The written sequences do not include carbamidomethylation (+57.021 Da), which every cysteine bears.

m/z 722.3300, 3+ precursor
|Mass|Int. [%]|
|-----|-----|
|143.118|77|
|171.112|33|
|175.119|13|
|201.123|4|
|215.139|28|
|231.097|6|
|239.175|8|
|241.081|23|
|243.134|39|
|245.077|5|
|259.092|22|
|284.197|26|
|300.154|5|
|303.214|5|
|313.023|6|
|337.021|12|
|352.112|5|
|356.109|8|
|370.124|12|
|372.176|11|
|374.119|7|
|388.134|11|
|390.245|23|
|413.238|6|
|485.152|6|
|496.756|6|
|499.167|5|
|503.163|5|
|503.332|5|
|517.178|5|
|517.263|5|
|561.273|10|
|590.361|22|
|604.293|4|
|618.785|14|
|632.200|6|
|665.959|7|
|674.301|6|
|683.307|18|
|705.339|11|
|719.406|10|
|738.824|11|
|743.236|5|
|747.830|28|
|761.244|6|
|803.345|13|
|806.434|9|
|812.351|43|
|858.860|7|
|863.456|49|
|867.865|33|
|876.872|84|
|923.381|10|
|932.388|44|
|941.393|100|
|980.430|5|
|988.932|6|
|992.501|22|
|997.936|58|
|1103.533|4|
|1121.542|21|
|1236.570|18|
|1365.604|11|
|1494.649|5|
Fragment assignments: 175.119 = y1; 303.214 = y2; 390.245 = y3; 503.332 = y4; 590.361 = y5; 719.406 = y6; 806.434 = y7; 863.456 = y8; 992.501 = y9; 496.756 = y9++; 1121.542 = y10; 561.273 = y10++; 1236.570 = y11; 618.785 = y11++; 1365.604 = y12; 683.307 = y12++; 1494.649 = y13; 747.830 = y13++; 812.351 = y14++; 876.872 = y15++; 941.393 = y16++; 997.936 = y17++; 171.112 = b2; 284.197 = b3; 413.238 = b4; 1103.533 = y10-H2O; 674.301 = y12-H2O++; 738.824 = y13-H2O++; 803.345 = y14-H2O++; 867.865 = y15-H2O++; 932.388 = y16-H2O++; 988.932 = y17-H2O++; 143.118 = a2; 201.123 = SI internal; 215.139 = IE-CO internal; 231.097 = EE-CO internal; 241.081 = EE-H2O internal; 243.134 = IE internal; 245.077 = ED internal; 259.092 = EE internal; 356.109 = EED-H2O internal; 370.124 = EEE-H2O internal; 372.176 = IEE internal; 374.119 = EED internal; 388.134 = EEE internal; 503.163 = EEED internal; 517.178 = EEEE internal
Rank 1: GIIEEEEEDEEGSESISKR
Posterior probability: 0.99
Next best: nothing close
Formula: C87H141N23O41
Calculated monoisotopic mass: 2163.9655 Da
Error: +1.2 ppm
Share of listed intensity explained: 90%
Cleavages seen: 17 of 18
From protein: Protein phosphatase methylesterase 1 (PPME1, Q9Y570)
Location: 253-271
Taxon: Homo sapiens
Observed mass: 2163.968 Da
Residues the ladder does not order: G1-I2

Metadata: The material is from Homo sapiens. The method of fragmentation was HCD.